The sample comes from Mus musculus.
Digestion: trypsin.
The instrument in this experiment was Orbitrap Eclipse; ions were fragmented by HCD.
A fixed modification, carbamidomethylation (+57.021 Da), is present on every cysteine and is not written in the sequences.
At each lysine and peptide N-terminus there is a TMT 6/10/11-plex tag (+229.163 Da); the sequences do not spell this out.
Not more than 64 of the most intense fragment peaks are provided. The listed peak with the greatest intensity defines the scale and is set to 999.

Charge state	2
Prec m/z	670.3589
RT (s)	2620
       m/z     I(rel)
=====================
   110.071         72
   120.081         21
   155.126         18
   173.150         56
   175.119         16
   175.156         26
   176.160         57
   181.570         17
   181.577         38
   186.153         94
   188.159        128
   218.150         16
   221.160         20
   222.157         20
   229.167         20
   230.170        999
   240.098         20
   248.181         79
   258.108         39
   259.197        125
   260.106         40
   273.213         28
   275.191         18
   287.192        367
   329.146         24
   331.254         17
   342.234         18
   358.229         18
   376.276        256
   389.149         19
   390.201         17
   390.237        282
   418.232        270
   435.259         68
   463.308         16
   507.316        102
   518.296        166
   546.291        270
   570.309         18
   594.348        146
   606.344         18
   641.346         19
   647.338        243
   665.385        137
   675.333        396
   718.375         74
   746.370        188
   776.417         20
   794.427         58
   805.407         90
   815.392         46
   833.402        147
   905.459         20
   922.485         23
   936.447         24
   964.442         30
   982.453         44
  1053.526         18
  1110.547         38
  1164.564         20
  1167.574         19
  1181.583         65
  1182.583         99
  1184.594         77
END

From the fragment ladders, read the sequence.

The 2+ precursor at m/z 670.3589 corresponds to a neutral mass of 1338.703 Da.

From a start of water plus a proton (19.018), the y ions read from the C-terminal end:
y1 376.276: +357.258 = K(+229.16)
y2 507.316: +131.040 = M
y3 594.348: +87.032 = S
y4 665.385: +71.037 = A
y5 794.427: +129.042 = E
y6 922.485: +128.058 = Q
y7 1053.526: +131.041 = M
From the end of the y ladder to the whole peptide (MH+): 286.18 = G with the terminal +229.16

b-ion ladder, read starting at the N-terminus, from a single proton (1.007):
b1 287.192: +286.185 = G with the terminal +229.16
b2 418.232: +131.040 = M
b3 546.291: +128.059 = Q
b4 675.333: +129.042 = E
b5 746.370: +71.037 = A
b6 833.402: +87.032 = S
b7 964.442: +131.040 = M
Remaining mass between the last b ion and MH+ - H2O: 357.26 = K(+229.16)

The peptide that matches is GMQEASMK, with a calculated mass of 1338.704 Da.

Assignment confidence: confident, 99%
Annotation:
mz,ion
376.276,y1+
507.316,y2+
594.348,y3+
665.385,y4+
794.427,y5+
922.485,y6+
1053.526,y7+
287.192,b1+
418.232,b2+
546.291,b3+
675.333,b4+
746.370,b5+
833.402,b6+
964.442,b7+
776.417,y5-H2O+
905.459,y6-NH3+
815.392,b6-H2O+
259.197,a1+
390.237,a2+
518.296,a3+
647.338,a4+
718.375,a5+
805.407,a6+
936.447,a7+
240.098,int. QE-H2O
258.108,int. QE
260.106,int. MQ
329.146,int. QEA
389.149,int. MQE
230.170,cleaved tag